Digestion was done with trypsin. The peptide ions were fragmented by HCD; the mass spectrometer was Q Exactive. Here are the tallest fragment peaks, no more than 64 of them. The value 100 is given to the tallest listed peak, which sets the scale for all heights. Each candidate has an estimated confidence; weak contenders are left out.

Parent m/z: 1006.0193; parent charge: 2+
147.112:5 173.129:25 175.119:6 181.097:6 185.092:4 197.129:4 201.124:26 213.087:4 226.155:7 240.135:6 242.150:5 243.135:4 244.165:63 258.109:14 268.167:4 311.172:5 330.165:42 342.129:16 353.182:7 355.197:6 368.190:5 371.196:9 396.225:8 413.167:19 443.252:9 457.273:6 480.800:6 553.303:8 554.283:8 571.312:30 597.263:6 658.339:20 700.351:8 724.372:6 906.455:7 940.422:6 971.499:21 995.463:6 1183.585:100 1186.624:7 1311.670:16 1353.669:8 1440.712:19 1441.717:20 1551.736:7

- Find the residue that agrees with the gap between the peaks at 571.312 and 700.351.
  Between the peaks lies a gap of 129.039, matching glutamate (E), for which the residue mass is 129.043.

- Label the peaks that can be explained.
  y1 = 147.112 | a2 = 173.129 | SP internal = 185.092 | b2 = 201.124 | PD internal = 213.087 | y2-H2O = 226.155 | LQ internal = 242.150 | EL internal = 243.135 | y2 = 244.165 | QE internal = 258.109 | b3 = 330.165 | y3-H2O = 355.197 | b4 = 443.252 | b5-H2O = 553.303 | b5-NH3 = 554.283 | b5 = 571.312 | y6 = 658.339 | b6 = 700.351 | y9 = 971.499 | y11 = 1183.585 | y12 = 1311.670 | b12 = 1353.669 | b13 = 1440.712 | b13 isotope = 1441.717 | y14-NH3 = 1551.736

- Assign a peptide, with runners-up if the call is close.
  TVELQEKPDLAESPTEPK
Conf.: 0.99

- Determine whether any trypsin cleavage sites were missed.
  Missed sites: 0.

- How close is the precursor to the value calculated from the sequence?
  m/z calculated: 1006.0151. Resulting error: +4.1 ppm.

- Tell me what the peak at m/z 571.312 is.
  At m/z 571.312: b5, corresponding to the first 5 residues (TVELQ), charge 1+.